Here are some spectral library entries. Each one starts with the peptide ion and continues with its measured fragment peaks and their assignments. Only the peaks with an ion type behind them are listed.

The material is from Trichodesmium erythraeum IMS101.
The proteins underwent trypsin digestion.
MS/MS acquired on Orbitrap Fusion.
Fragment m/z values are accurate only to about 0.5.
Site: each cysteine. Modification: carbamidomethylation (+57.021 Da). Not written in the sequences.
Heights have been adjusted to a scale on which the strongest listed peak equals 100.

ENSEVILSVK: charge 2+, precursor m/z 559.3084
147.1 37 y1
226.1 53 b2-18
244.1 24 b2
246.1 22 y2
313.1 39 b3-18
316.1 26 y3-17
333.2 92 y3
428.3 14 y4-18
429.2 21 y4-17
442.1 36 b4-18
446.3 99 y4
447.3 21 y4 isotope
541.2 20 b5-18
658.4 100 y6
659.4 27 y6 isotope
769.4 16 y7-18
787.4 35 y7
874.5 51 y8
875.5 27 y8 isotope
Confidence in the match: secure, 99%

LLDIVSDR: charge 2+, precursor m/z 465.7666
158.1 6 y1-17
175.1 31 y1
199.2 53 a2
227.2 13 b2
273.1 5 y2-17
342.1 25 b3
360.1 12 y3-17
377.1 11 y3
459.2 6 y4-17
476.2 27 y4
477.2 9 y4 isotope
589.3 48 y5
590.3 20 y5 isotope
686.3 4 y6-18
687.3 5 y6-17
704.3 100 y6
817.4 21 y7
818.4 14 y7 isotope
Confidence in the match: secure, 99%